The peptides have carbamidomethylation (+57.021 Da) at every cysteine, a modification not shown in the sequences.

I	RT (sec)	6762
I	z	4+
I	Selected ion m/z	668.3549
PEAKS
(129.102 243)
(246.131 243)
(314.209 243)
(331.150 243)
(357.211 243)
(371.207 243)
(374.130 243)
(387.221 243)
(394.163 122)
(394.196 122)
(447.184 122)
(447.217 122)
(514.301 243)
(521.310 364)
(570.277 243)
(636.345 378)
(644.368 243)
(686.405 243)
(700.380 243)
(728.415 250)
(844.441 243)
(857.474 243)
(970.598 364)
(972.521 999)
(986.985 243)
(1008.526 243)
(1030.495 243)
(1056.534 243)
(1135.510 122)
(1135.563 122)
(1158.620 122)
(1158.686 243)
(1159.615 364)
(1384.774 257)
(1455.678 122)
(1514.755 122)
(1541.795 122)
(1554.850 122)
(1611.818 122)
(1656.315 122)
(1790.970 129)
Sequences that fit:
- INALTAASEAACLILSVDETIKNPR	90%
Modified residues: only the fixed ones | Molecular formula: C114H196N32O39S | Theoretical neutral mass: 2669.4058 Da | Precursor error: -5.7 ppm | Matched intensity: 31% | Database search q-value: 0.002 | Observed mass: 2669.390 Da
Peak labels:
y4 514.301
y7 857.474
y8 972.521
y10 1158.620
y11 2+ 636.345
y12 1384.774
y18 2+ 1008.526
int(ILS) 314.209
int(ALTA) 357.211

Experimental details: The biological source of the sample is Cyprinus carpio. The sample: material: skin mucus; treatment: Ichthyophthirius multifiliis exposure by cohabitation; time: 9 days post-exposure; group: exposed 9 days. Cleavage enzyme: trypsin. Spectra were acquired on TripleTOF 5600.